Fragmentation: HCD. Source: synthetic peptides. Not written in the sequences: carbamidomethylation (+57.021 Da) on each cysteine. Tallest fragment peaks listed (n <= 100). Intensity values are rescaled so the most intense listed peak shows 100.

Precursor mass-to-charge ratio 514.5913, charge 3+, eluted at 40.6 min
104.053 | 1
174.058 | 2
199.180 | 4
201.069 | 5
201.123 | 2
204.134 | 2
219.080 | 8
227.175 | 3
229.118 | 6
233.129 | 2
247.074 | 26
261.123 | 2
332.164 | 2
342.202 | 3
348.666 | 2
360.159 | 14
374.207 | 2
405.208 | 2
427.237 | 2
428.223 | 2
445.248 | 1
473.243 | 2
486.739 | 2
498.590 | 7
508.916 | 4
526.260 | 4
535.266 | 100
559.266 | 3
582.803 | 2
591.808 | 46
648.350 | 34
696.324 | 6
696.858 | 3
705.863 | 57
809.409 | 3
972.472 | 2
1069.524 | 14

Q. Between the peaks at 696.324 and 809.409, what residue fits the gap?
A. With a residue mass of 113.084, leucine or isoleucine (L/I) matches the gap of 113.085.

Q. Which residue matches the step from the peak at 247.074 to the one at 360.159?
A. The distance between the peaks is 113.085, which fits the residue mass of leucine or isoleucine (L/I), 113.084.

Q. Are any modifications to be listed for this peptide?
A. No, none.

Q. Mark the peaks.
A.
204.134 y(2)
428.223 y(4)
559.266 y(5)
696.324 y(6)
348.666 y(6)^2+
809.409 y(7)
405.208 y(7)^2+
972.472 y(8)
486.739 y(8)^2+
1069.524 y(9)
535.266 y(9)^2+
591.808 y(10)^2+
648.350 y(11)^2+
705.863 y(12)^2+
247.074 b(2)
360.159 b(3)
473.243 b(4)
526.260 y(9)-H2O^2+
582.803 y(10)-H2O^2+
696.858 y(12)-H2O^2+
219.080 a(2)
332.164 a(3)
445.248 a(4)
508.916 p-NH3^3+
199.180 int(IL-CO)
201.123 int(DI-CO)
227.175 int(IL)
229.118 int(DI)
233.129 int(PY-CO)
261.123 int(PY)
342.202 int(DIL)
374.207 int(LPY)
104.053 M immonium

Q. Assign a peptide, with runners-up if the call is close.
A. {"MDILPYLHMSHGK": "99%"}

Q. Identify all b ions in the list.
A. b2, b3 and b4.